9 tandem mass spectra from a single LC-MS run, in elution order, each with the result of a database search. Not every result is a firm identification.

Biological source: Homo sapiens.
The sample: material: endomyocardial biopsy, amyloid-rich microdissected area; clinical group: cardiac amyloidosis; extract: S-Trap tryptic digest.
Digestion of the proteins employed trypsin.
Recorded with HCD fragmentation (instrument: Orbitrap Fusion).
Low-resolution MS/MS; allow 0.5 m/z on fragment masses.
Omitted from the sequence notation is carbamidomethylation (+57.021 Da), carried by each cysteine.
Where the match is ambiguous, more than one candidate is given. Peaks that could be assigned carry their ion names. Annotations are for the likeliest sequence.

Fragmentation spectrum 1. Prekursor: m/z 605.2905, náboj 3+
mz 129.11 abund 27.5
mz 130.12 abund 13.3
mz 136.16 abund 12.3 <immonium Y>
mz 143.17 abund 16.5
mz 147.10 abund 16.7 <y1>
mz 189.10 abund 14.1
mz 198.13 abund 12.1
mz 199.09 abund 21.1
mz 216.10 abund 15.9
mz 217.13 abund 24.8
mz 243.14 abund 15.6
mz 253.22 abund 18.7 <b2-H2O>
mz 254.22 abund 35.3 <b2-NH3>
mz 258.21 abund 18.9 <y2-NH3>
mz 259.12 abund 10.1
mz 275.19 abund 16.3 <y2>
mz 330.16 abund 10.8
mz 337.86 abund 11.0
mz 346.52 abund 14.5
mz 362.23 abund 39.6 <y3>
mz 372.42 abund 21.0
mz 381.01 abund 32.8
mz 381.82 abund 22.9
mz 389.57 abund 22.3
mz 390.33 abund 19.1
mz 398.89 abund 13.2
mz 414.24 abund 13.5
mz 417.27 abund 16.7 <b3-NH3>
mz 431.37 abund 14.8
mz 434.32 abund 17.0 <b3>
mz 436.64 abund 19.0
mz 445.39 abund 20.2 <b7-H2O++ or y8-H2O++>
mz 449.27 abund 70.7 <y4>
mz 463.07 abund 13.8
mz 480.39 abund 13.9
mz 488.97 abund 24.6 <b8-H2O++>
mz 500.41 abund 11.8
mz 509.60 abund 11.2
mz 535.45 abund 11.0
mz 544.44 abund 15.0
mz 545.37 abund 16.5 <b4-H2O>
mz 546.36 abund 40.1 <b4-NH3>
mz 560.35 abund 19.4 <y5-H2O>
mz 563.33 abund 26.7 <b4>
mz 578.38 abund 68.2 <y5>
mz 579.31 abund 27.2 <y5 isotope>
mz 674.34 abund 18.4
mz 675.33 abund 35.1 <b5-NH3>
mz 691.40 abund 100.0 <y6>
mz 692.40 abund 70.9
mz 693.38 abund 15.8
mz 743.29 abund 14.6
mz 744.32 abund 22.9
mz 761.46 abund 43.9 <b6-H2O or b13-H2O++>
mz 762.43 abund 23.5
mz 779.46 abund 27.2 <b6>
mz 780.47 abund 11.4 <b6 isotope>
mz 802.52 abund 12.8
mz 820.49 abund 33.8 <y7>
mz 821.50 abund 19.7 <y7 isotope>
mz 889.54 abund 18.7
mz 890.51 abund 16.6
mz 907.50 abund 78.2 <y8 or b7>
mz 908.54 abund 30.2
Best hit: QK(me)YEESQSELESSQK (prob. 75%)

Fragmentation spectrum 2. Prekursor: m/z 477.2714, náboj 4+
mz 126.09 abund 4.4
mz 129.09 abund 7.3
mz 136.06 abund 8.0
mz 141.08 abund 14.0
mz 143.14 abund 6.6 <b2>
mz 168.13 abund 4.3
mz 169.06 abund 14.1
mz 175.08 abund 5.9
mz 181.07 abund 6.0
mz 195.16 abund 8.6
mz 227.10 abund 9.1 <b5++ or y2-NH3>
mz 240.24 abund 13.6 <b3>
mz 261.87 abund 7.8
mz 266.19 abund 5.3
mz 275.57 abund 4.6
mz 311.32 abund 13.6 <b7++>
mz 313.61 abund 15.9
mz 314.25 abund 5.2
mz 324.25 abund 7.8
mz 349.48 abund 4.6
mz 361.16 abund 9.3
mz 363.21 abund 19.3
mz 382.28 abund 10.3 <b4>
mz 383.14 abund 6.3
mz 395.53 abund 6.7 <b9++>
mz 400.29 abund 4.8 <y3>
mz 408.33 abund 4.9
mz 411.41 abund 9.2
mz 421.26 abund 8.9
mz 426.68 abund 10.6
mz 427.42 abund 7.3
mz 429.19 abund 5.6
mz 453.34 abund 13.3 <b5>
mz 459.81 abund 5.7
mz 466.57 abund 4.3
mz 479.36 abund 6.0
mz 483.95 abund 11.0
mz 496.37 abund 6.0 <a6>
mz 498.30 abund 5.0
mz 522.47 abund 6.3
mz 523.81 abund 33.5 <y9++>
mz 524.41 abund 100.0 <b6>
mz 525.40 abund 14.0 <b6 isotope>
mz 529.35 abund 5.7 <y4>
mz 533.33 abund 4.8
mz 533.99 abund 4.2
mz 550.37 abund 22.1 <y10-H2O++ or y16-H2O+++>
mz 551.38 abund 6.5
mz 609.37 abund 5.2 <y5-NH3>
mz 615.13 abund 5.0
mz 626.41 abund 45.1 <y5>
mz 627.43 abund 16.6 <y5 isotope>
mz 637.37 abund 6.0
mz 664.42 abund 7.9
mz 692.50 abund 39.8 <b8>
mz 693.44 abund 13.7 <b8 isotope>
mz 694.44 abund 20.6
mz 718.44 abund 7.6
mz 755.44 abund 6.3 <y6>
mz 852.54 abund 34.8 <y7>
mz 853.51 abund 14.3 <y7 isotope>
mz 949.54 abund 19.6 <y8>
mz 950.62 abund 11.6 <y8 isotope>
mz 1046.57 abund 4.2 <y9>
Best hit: AAPK(me)AAPAPAPPPEPERPK (prob. 85%)
Modifications: methylation on K4
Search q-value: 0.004
Protein: Myosin light chain 3 (MYL3, P08590)
Order taken from the database: R17-K19

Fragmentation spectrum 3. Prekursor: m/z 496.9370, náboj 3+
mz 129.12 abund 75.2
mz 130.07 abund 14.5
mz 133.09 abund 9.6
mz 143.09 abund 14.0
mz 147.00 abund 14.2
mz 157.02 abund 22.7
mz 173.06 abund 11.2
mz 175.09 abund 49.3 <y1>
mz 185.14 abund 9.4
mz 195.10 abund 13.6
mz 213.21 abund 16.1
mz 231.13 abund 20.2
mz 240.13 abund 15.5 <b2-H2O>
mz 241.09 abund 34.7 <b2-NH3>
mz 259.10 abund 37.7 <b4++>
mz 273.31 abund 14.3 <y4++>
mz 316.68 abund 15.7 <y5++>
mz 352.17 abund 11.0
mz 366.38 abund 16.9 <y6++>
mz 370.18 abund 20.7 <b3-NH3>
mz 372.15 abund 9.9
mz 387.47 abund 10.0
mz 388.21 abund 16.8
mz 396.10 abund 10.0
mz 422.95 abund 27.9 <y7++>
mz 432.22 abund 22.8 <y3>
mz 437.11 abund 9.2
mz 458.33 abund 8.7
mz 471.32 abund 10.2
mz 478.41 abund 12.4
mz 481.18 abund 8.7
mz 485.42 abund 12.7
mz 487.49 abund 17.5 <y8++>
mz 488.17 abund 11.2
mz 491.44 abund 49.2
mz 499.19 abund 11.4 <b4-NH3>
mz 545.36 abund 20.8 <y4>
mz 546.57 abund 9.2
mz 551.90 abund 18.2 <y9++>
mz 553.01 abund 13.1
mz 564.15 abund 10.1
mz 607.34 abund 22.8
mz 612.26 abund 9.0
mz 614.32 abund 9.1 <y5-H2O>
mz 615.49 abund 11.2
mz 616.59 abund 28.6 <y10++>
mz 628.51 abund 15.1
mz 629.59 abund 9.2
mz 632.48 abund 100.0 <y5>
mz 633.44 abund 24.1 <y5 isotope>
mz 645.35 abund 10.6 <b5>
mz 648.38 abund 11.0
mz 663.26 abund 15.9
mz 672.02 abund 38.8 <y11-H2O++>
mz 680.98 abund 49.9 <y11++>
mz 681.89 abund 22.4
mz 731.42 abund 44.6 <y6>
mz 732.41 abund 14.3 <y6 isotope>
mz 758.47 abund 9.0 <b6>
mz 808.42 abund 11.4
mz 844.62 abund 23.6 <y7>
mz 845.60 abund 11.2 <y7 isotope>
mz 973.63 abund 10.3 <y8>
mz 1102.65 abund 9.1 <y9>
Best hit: KEEEELVSLK(me)DR (prob. 75%) or KEEEELVSLKD(me)R (prob. 15%)
Positional isomers that this scan does not fully resolve.
Protein: Troponin T, cardiac muscle (TNNT2, P45379)

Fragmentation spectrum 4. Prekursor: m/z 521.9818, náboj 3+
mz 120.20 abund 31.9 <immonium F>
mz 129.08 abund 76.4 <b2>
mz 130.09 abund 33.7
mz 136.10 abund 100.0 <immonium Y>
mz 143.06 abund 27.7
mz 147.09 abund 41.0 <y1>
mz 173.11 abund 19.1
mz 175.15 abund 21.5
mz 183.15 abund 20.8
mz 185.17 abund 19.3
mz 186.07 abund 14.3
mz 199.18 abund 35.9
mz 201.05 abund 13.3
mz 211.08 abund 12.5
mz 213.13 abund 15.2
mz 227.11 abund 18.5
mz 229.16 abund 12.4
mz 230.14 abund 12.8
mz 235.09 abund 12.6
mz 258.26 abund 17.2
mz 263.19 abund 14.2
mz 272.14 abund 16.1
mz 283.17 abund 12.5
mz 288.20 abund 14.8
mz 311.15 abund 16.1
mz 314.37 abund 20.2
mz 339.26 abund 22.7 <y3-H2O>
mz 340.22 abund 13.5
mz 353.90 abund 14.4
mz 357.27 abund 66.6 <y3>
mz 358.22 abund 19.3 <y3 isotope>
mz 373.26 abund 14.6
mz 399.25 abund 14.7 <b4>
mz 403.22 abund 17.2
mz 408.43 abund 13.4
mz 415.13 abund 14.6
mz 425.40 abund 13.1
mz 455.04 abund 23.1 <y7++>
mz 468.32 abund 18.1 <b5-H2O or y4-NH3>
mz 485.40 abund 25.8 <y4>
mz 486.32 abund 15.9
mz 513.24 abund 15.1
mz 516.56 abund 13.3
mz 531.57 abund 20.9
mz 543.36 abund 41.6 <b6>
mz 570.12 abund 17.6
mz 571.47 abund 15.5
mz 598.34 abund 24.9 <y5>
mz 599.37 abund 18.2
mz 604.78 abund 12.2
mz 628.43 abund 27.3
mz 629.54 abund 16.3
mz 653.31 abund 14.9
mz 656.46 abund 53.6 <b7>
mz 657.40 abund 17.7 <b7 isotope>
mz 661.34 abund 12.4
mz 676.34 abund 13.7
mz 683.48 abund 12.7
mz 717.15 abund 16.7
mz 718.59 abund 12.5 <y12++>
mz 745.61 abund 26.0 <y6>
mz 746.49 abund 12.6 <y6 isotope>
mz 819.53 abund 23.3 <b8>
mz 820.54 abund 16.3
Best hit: GAK(me)QSGLYFIKPLK (prob. 55%)

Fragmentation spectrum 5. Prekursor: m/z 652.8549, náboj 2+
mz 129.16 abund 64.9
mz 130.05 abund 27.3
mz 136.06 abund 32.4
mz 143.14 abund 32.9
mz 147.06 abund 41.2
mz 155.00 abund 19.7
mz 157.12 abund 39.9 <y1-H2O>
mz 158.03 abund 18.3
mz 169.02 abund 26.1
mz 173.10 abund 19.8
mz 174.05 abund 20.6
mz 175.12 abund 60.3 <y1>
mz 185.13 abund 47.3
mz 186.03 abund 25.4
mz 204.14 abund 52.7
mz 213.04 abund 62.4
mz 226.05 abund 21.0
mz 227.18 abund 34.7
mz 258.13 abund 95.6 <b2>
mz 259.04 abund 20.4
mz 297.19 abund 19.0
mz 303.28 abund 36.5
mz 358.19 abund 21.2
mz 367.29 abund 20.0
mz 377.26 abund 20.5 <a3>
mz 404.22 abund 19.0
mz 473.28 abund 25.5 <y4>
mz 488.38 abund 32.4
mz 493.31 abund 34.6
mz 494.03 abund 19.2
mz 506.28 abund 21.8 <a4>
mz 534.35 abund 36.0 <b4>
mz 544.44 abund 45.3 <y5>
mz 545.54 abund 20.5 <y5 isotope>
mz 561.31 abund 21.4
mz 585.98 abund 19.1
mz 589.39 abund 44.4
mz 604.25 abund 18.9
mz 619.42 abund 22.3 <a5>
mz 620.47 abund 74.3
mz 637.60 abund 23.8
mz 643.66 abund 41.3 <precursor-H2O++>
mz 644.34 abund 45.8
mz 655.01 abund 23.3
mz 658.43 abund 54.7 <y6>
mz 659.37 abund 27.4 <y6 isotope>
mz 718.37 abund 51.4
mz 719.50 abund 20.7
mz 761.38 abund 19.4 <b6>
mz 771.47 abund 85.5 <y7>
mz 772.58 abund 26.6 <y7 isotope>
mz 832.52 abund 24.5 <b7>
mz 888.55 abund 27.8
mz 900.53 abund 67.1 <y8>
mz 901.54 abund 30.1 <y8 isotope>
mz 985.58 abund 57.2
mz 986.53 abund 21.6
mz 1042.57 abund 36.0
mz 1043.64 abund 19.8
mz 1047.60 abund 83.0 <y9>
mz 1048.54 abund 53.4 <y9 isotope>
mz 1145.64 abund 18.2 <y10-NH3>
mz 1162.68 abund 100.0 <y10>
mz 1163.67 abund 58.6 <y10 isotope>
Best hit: K(me)DFELNALNAR (prob. 85%)
Modifications: methylation on K1
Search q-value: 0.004
Protein: Myosin-7 (MYH7, P12883)
Order taken from the database: L8-A10

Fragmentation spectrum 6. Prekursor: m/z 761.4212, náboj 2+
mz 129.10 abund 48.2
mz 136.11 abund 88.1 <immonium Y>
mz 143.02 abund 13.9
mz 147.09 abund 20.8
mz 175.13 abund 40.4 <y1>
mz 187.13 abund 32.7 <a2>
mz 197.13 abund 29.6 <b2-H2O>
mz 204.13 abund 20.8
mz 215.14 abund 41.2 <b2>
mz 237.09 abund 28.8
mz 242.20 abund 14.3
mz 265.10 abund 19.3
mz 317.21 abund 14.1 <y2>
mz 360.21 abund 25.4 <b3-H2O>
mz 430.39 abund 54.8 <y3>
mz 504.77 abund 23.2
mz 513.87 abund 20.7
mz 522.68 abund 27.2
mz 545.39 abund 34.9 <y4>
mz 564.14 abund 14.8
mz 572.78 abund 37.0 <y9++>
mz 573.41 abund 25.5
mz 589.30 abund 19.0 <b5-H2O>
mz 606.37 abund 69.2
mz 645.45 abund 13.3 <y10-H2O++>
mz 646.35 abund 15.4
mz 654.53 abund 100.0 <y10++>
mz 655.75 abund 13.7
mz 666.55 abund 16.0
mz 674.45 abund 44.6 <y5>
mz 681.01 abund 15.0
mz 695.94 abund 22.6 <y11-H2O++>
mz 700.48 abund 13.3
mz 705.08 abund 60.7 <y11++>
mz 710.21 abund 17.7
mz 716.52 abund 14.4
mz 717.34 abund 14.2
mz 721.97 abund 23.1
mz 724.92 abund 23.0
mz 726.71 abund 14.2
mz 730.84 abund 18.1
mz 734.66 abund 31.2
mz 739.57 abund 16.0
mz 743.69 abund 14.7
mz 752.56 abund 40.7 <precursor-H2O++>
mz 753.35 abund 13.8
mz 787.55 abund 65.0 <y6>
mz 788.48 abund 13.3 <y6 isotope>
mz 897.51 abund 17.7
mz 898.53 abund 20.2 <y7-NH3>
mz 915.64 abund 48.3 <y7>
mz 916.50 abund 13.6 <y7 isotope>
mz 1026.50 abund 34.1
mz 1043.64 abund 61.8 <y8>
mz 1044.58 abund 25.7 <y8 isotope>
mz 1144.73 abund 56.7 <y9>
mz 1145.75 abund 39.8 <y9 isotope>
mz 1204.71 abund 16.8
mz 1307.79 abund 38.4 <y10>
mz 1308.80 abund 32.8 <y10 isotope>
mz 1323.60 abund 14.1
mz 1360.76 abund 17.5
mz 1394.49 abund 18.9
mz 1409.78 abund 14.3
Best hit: LTYTQQLEDLK(me)R (prob. 90%)
Modifications: methylation on K11
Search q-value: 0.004
Protein: Myosin-7 (MYH7, P12883)
Order taken from the database: none

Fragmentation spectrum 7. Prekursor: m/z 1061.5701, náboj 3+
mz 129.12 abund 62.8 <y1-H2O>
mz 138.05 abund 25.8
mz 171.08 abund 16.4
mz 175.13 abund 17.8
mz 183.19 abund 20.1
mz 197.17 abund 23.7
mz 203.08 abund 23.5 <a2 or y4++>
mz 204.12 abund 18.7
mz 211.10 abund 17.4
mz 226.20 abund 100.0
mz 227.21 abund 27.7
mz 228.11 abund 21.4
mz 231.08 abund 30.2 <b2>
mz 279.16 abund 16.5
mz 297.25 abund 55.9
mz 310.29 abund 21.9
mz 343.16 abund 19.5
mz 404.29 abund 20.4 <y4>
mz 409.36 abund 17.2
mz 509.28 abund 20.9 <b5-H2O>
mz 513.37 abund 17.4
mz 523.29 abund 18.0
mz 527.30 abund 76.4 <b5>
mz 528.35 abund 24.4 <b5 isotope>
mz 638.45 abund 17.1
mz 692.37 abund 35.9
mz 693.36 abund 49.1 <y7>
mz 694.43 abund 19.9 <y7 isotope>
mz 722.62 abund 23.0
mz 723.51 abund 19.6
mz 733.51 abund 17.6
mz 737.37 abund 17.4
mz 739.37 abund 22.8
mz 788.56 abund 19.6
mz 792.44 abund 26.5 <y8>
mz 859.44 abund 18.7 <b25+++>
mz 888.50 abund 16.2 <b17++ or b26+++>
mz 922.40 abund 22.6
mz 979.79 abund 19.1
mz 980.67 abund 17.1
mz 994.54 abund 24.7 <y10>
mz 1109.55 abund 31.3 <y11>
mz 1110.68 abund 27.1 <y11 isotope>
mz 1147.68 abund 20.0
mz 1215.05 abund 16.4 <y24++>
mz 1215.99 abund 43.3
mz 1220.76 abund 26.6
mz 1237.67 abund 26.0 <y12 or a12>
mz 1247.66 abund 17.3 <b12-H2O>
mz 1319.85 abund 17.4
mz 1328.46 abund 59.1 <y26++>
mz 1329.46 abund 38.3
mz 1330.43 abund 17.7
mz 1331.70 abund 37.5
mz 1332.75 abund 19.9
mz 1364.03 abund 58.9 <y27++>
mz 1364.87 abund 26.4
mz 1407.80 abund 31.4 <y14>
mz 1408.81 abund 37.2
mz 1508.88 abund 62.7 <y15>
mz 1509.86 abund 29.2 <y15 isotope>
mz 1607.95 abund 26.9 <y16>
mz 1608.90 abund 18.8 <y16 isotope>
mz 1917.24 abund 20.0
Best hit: TEPKAPEPISSKPVIVTGLQDTTVSSDSVAK via the M+1 peak (prob. 65%)

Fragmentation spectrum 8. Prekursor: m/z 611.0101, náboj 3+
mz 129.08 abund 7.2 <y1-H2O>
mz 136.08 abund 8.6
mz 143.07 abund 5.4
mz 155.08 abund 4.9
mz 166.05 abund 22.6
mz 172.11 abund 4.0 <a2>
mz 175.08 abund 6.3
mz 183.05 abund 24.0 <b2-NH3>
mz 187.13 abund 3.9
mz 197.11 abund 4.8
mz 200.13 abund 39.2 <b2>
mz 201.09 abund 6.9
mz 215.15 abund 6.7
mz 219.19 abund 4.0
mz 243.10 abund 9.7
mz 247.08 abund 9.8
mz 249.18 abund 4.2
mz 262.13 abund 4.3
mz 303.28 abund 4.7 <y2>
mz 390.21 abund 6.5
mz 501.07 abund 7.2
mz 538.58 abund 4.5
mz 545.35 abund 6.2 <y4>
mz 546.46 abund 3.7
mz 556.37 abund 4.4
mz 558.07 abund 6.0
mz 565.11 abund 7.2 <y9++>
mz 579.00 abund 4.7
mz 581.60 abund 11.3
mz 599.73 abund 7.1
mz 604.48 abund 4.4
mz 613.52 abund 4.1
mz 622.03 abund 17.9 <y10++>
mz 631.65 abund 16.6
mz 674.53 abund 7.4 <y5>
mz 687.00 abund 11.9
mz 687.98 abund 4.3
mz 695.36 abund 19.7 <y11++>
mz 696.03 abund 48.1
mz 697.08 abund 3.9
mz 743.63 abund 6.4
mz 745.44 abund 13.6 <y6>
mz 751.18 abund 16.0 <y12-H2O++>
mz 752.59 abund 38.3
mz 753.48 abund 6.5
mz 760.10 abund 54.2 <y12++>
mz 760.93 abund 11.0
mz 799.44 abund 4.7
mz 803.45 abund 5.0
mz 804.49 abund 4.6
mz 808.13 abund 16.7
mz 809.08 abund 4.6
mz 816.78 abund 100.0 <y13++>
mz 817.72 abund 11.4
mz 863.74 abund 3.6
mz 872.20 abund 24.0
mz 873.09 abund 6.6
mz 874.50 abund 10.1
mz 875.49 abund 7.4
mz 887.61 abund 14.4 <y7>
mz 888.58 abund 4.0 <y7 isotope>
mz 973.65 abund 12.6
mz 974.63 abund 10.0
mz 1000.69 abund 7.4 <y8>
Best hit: AQLEFNQIK(me)AEIERK (prob. 90%)
Modifications: methylation on K9
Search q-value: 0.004
Order taken from the database: A1-Q2, I12-E13, R14-K15

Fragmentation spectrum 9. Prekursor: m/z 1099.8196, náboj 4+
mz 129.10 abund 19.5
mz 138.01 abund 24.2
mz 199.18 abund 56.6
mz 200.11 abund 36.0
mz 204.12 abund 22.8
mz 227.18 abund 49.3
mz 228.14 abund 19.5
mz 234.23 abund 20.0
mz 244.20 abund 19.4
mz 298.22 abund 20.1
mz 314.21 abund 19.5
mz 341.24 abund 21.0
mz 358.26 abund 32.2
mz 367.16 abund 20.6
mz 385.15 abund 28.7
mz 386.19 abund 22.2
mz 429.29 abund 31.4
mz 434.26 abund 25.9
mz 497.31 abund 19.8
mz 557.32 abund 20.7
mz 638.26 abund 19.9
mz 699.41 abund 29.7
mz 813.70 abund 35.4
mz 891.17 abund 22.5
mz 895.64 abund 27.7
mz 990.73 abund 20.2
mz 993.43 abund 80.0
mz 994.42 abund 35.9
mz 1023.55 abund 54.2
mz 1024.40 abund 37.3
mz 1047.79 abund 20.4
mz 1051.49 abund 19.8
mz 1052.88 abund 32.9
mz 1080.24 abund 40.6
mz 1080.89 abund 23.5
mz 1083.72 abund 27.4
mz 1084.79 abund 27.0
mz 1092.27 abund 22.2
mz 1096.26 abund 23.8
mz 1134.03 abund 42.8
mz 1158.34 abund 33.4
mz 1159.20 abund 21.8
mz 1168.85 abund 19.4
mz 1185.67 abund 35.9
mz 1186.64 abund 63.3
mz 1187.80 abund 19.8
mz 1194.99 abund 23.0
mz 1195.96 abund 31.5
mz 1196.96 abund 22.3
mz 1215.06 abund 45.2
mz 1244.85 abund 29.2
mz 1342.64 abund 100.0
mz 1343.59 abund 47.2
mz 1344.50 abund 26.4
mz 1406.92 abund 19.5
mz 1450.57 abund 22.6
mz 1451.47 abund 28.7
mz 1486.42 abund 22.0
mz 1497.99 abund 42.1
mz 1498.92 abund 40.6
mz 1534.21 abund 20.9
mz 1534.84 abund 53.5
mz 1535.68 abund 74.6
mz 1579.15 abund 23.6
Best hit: unknown